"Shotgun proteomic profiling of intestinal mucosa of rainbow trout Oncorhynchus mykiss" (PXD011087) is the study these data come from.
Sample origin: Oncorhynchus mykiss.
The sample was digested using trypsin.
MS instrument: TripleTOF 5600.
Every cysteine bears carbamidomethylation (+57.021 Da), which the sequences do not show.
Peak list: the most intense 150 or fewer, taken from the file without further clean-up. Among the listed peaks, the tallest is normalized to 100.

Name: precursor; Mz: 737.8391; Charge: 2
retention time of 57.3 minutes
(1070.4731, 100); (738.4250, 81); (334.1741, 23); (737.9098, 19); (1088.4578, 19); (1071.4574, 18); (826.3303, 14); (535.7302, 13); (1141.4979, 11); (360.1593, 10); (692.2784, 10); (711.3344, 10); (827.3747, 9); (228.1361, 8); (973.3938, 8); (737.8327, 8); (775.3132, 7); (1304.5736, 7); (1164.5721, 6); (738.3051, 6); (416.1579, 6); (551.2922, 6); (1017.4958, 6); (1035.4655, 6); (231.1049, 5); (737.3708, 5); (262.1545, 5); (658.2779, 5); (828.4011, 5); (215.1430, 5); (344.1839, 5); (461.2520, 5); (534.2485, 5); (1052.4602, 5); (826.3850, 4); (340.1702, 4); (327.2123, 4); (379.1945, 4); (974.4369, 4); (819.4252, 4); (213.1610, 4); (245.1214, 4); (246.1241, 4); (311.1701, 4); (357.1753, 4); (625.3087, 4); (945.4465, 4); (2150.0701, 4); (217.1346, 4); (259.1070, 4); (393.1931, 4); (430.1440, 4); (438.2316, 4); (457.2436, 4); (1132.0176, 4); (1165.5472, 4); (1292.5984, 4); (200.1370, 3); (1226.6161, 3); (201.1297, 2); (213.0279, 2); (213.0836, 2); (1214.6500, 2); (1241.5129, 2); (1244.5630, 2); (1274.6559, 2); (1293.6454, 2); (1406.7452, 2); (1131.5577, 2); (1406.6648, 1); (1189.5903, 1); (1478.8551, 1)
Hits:
1. GLYAPFDCTATMK (firm, 99%)
Modified residues: only the fixed ones | Monoisotopic mass: 1473.6632 Da | Mass error: +0.3 ppm | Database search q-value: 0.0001 | Observed mass: 1473.664 Da | Stretches of unproven order: G1-L2, D7-C8, T9-A10, T11-K13
Peak annotations:
- y3, 379.19
- y5, 551.29
- y7, 826.33
- y8, 973.39
- y9, 1070.47
- y9²⁺, 535.73
- y10, 1141.50
- y11, 1304.57
- b3, 334.17
- y5-NH3, 534.25
- y9-H2O, 1052.46
- precursor²⁺, 737.83